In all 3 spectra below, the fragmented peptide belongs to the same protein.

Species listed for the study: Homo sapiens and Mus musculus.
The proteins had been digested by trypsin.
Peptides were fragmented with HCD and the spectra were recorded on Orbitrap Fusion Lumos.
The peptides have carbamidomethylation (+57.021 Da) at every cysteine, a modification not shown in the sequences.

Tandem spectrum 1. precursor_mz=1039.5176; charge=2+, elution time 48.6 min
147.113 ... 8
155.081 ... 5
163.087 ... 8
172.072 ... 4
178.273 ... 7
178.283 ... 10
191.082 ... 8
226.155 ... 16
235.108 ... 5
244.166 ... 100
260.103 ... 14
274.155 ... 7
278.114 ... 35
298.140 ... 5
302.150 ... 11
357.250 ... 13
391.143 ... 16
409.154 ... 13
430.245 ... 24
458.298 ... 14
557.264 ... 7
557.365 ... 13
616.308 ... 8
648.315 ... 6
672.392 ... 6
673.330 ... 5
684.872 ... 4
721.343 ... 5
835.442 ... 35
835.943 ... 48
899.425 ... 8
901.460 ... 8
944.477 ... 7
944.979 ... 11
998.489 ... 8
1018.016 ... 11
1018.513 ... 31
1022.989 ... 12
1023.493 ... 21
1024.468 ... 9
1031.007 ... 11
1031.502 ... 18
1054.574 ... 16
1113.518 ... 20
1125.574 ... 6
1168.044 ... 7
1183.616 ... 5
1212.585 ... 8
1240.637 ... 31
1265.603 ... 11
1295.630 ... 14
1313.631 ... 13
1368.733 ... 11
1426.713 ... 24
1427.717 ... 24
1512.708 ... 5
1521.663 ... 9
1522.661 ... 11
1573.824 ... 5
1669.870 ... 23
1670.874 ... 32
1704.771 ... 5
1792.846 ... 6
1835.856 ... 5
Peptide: (+43.01)-FSMPGFKGEGPEVDVTLPK
Match confidence: fairly confident, 90%
Peak identities:
- 147.113: y1
- 155.081: int PG
- 163.087: a1
- 191.082: b1
- 226.155: y2-H2O
- 244.166: y2
- 260.103: b2-H2O
- 278.114: b2
- 302.150: int PGF
- 357.250: y3
- 391.143: b3-H2O
- 409.154: b3
- 430.245: int PGFK
- 458.298: y4
- 557.365: y5
- 616.308: int PGFKGE
- 672.392: y6
- 684.872: y13++
- 835.442: y16++
- 835.943: y16++ 13C
- 944.477: y18++
- 944.979: y18++ 13C
- 1031.007: p-NH3++
- 1031.502: p-NH3++ 13C
- 1054.574: y10
- 1183.616: y11
- 1240.637: y12
- 1368.733: y13
- 1521.663: b14
- 1522.661: b14 13C
- 1669.870: y16
- 1670.874: y16 13C
- 1704.771: b16-NH3

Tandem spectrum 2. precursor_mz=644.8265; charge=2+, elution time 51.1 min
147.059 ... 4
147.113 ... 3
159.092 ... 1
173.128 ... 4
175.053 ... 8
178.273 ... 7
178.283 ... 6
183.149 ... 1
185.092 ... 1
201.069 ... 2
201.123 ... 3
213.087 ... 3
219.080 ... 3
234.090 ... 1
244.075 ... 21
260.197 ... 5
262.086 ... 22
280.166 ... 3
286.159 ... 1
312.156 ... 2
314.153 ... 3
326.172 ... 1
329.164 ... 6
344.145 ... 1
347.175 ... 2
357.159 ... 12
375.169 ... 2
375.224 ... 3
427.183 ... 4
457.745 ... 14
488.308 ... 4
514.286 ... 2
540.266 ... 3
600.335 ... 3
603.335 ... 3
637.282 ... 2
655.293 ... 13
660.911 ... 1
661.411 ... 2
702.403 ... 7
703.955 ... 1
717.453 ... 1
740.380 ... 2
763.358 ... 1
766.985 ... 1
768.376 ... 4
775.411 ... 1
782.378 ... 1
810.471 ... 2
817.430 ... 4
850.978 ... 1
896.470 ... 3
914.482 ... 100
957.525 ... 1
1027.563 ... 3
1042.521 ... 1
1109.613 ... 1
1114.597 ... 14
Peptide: (+43.01)-MSLPDVDLDLK
Match confidence: fairly confident, 85%
Peak identities:
- 147.059: a1
- 147.113: y1
- 173.128: int SL-CO
- 175.053: b1
- 185.092: int PD-CO
- 201.123: int SL
- 213.087: int PD
- 234.090: a2
- 244.075: b2-H2O
- 260.197: y2
- 262.086: b2
- 312.156: int PDV
- 326.172: int LPD
- 344.145: int DLD
- 347.175: a3
- 357.159: b3-H2O
- 375.169: b3
- 375.224: y3
- 427.183: int PDVD
- 457.745: y8++
- 488.308: y4
- 514.286: y9++
- 540.266: int PDVDL
- 603.335: y5
- 655.293: int PDVDLD
- 702.403: y6
- 817.430: y7
- 896.470: y8-H2O
- 914.482: y8
- 1027.563: y9
- 1114.597: y10

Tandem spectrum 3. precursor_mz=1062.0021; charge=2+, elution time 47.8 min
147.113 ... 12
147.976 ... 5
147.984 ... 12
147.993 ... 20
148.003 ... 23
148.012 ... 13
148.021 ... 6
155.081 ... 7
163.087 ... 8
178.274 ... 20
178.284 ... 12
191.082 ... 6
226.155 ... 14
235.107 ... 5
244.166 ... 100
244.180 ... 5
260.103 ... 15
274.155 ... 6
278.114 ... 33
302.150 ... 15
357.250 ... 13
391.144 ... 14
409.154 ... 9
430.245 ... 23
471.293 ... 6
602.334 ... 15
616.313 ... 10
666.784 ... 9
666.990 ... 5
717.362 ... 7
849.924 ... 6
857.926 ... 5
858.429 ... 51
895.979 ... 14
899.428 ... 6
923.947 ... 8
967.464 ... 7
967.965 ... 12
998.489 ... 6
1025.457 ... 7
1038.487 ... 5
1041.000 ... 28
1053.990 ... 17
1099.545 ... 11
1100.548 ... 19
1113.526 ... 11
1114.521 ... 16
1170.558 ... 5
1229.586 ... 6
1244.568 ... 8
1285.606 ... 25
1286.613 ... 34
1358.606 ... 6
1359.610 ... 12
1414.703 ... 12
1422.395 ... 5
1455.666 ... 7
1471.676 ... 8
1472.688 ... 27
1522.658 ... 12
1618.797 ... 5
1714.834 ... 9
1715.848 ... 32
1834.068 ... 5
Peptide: (+43.01)-FSMPGFKGEGPEVDMNLPK
Match confidence: fairly confident, 90%
Peak identities:
- 147.113: y1
- 163.087: a1
- 191.082: b1
- 226.155: y2-H2O
- 244.166: y2
- 260.103: b2-H2O
- 278.114: b2
- 302.150: int PGF
- 357.250: y3
- 391.144: b3-H2O
- 409.154: b3
- 430.245: int PGFK
- 471.293: y4
- 602.334: y5
- 616.313: int PGFKGE
- 717.362: y6
- 857.926: y16++
- 1099.545: y10
- 1285.606: y12
- 1286.613: y12 13C
- 1714.834: y16

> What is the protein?
Neuroblast differentiation-associated protein AHNAK (AHNAK, Q09666, Homo sapiens).